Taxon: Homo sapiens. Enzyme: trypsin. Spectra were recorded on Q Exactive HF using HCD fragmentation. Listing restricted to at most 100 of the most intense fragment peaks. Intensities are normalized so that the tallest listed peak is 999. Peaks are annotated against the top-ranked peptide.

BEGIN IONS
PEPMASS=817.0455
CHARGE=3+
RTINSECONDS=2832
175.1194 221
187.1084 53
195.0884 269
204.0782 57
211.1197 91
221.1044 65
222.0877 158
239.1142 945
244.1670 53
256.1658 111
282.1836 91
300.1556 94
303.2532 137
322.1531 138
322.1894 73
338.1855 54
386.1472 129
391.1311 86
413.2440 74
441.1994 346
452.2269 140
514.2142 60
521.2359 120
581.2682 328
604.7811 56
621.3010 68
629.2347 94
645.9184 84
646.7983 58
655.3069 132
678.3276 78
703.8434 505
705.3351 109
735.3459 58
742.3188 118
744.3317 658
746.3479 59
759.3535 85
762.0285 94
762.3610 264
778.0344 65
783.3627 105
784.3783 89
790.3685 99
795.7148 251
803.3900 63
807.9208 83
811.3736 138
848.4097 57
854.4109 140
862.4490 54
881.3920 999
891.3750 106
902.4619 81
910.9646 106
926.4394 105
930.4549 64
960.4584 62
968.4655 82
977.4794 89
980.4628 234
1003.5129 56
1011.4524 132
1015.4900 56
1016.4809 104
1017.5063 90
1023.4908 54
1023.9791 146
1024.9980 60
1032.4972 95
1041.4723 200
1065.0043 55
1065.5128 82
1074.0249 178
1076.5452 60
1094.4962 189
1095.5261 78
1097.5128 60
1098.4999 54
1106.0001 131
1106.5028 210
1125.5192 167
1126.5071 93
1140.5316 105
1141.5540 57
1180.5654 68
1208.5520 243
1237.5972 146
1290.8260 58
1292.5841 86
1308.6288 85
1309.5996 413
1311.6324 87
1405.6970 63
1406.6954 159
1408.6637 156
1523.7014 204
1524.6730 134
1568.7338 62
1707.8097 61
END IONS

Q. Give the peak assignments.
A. y_1 = 175.1194 | y_2 = 338.1855 | y_3 = 452.2269 | y_4 = 581.2682 | y_5 = 744.3317 | y_6 = 881.3920 | y_6++ = 441.1994 | y_7 = 980.4628 | y_8 = 1094.4962 | y_9 = 1208.5520 | y_9++ = 604.7811 | y_10 = 1309.5996 | y_10++ = 655.3069 | y_11 = 1408.6637 | y_12 = 1523.7014 | y_12++ = 762.3610 | y_13 = 1707.8097 | y_13++ = 854.4109 | y_14++ = 910.9646 | y_15++ = 968.4655 | y_16++ = 1032.4972 | y_17++ = 1106.0001 | y_18+++ = 783.3627 | b_2 = 239.1142 | b_3 = 386.1472 | b_4 = 514.2142 | b_5 = 629.2347 | b_6 = 742.3188 | b_7 = 926.4394 | b_8 = 1041.4723 | b_8++ = 521.2359 | b_9 = 1140.5316 | b_10++ = 621.3010 | b_11++ = 678.3276 | b_12++ = 735.3459 | b_13 = 1568.7338 | y_10-NH3 = 1292.5841 | y_10-NH3++ = 646.7983 | y_16-H2O++ = 1023.4908 | y_16-NH3++ = 1023.9791 | y_17-NH3++ = 1097.5128 | b_2-H2O = 221.1044 | b_3-CH4SO = 322.1531 | b_7-CH4SO = 862.4490 | b_9-CH4SO = 1076.5452 | a_2 = 211.1197 | parent-CH4SO+++ = 795.7148 | parent-NH3+++ = 811.3736 | internal-K[+56.0262]D = 300.1556 | internal-M[+15.9949]QD = 391.1311 | y_17++ 13C = 1106.5028

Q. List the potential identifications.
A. THM[+15.9949]QDLK[+56.0262]DVTNNVHYENYR, good, 90%